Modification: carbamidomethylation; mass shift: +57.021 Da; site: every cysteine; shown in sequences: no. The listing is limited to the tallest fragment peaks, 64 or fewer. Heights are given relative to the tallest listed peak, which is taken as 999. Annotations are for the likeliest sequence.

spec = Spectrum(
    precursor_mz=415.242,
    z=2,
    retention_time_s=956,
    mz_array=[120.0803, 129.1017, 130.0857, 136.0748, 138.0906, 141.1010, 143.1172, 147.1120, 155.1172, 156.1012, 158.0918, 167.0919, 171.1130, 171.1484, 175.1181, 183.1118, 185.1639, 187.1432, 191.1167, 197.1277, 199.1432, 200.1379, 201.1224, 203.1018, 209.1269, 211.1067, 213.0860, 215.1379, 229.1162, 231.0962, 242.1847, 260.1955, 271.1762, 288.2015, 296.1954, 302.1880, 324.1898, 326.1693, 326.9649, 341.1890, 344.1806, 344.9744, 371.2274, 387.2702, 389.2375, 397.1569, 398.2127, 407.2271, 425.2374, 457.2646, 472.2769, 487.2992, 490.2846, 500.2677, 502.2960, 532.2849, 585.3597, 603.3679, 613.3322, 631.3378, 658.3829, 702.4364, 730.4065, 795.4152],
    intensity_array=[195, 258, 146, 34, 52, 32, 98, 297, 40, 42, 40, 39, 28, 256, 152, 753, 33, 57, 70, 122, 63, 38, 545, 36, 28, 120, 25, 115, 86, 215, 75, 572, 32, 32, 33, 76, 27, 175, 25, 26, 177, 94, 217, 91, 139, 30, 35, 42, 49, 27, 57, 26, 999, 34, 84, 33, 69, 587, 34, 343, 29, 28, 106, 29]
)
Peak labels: y1 +R = 175.1181, y2 +L = 288.2015, y3 +V = 387.2702, y4 +D = 502.2960, y5 +E = 631.3378, y6 +V = 730.4065, b2 +VV = 199.1432, y1-NH3 = 158.0918, y2-NH3 = 271.1762, y5-H2O = 613.3322, a2 = 171.1484
Candidate sequences:
  VVEDVLR | 90%
Modifications: none | Monoisotopic mass: 828.4705 Da | Share of listed intensity explained: 15% | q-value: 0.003 | Measured neutral mass: 828.469 Da

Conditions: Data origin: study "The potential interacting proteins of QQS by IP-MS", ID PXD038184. The sample was obtained from Arabidopsis thaliana. Sample details: material: anthers; time: flower stage 12-15; extract: immunoprecipitate. enzyme=trypsin. Instrument = LTQ; fragmentation = HCD.